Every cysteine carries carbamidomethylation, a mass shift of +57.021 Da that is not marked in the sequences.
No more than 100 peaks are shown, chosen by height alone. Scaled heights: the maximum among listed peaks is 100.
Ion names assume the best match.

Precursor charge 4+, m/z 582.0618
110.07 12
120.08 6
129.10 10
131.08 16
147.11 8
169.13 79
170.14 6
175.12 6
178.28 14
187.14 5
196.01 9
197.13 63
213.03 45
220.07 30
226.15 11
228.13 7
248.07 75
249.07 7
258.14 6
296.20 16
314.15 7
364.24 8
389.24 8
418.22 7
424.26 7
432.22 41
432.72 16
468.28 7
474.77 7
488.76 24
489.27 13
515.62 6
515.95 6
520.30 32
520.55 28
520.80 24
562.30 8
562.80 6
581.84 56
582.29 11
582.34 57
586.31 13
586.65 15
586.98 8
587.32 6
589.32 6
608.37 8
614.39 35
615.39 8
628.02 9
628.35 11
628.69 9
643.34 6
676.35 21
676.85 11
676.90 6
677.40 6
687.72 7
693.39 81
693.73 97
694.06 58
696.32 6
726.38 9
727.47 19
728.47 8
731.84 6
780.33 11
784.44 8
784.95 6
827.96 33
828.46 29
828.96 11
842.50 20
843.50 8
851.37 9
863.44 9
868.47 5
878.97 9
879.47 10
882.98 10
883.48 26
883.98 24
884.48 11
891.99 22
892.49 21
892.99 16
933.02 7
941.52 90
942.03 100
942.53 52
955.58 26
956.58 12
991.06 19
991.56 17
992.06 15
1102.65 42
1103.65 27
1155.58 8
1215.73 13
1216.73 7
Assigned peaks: 147.11 y1, 389.24 y3, 614.39 y5, 727.47 y6, 364.24 y6^2, 842.50 y7, 955.58 y8, 1102.65 y9, 1215.73 y10, 608.37 y10^2, 676.90 y11^2, 784.44 y13^2, 827.96 y14^2, 891.99 y15^2, 941.52 y16^2, 628.02 y16^3, 991.06 y17^2, 693.39 y18^3, 520.30 y18^4, 248.07 b2, 129.10 y1-H2O, 258.14 y2-H2O, 882.98 y15-H2O^2, 883.48 y15-NH3^2, 933.02 y16-NH3^2, 220.07 a2, 169.13 PV-CO internal, 197.13 PV internal, 226.15 PK internal, 228.13 VQ internal, 296.20 PVV internal, 424.26 PVVQ internal, 468.28 PKLE internal, 489.27 LFLD internal, 110.07 immonium H, 120.08 immonium F, 170.14 PV-CO internal isotope, 249.07 b2 isotope, 520.55 y18^4 isotope, 520.80 y18^4 2nd isotope, 615.39 y5 isotope, 628.35 y16^3 isotope, 628.69 y16^3 2nd isotope, 677.40 y11^2 isotope, 693.73 y18^3 isotope, 694.06 y18^3 2nd isotope, 728.47 y6 isotope, 784.95 y13^2 isotope, 828.46 y14^2 isotope, 828.96 y14^2 2nd isotope, 843.50 y7 isotope, 883.98 y15-NH3^2 isotope, 884.48 y15-NH3^2 2nd isotope, 892.49 y15^2 isotope, 892.99 y15^2 2nd isotope, 942.03 y16^2 isotope, 942.53 y16^2 2nd isotope, 956.58 y8 isotope, 991.56 y17^2 isotope, 992.06 y17^2 2nd isotope, 1103.65 y9 isotope, 1216.73 y10 isotope
Best candidate: SCPVVQSSQHLFLDLPKLEK
Certainty: 99%
PTMs: only the fixed ones
Molecular formula: C104H169N27O31S
Precursor mass error: -0.8 ppm
From protein: Methionine--tRNA ligase, cytoplasmic (MARS1, P56192)
Residues: 440-459
Observed mass: 2324.218 Da
Residues whose order the peaks leave open: S1-C2, S8-Q9, P16-K17, L18-E19

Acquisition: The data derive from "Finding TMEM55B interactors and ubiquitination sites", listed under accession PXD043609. The specimen is from Homo sapiens. Experimental condition: strain: U2OS; material: cells; genotype: overexpression of TMEM55B-GFP; extract: GFP immunoprecipitation, gel bands. Peptides were generated by digestion with trypsin. Data were collected with HCD fragmentation on Orbitrap Fusion Lumos.